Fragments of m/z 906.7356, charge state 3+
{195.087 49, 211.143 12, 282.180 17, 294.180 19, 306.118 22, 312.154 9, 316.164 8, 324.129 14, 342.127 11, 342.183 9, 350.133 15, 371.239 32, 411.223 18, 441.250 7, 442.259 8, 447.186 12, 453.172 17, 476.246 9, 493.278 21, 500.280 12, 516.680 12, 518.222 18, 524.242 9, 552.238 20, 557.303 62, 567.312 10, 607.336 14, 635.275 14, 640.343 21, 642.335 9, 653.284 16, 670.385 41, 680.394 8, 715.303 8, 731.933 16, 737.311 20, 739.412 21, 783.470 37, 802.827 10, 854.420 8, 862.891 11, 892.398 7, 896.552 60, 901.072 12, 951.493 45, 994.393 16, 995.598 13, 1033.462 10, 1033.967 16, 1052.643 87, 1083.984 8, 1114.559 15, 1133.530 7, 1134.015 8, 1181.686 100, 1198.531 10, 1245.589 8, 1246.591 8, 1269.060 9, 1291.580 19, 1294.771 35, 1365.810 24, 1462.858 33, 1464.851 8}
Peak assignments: 195.09 b2+, 951.49 y8+, 306.12 b3-H2O+, 493.28 y4+, 739.41 y6+, 640.34 y5+, 552.24 b5+, 737.31 b14++, 294.18 y2+, 453.17 b4+, 653.28 b6+, 1033.97 y18++ isotope, 1114.56 y9+, 635.28 b6-H2O+, 324.13 b3+, 901.07 prec-NH3+++, 516.68 b9++, 802.83 b15++, 1033.46 y18++, 312.15 int. PDV, 476.25 y8++, 524.24 a5+, 1083.98 y19++, 1246.59 y10+ isotope, 1245.59 y10+, 1133.53 y20++
Top hit: HGEEVTPEDVLSAAMYPDVFAQFK plus a calcium ion in place of two protons (+37.947 Da), site not determined 90%
Observed mass: 2717.185 Da

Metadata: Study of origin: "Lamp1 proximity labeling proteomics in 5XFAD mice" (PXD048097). Origin (species): Mus musculus. The proteins had been digested by trypsin. MS/MS on Q Exactive, fragmentation by HCD.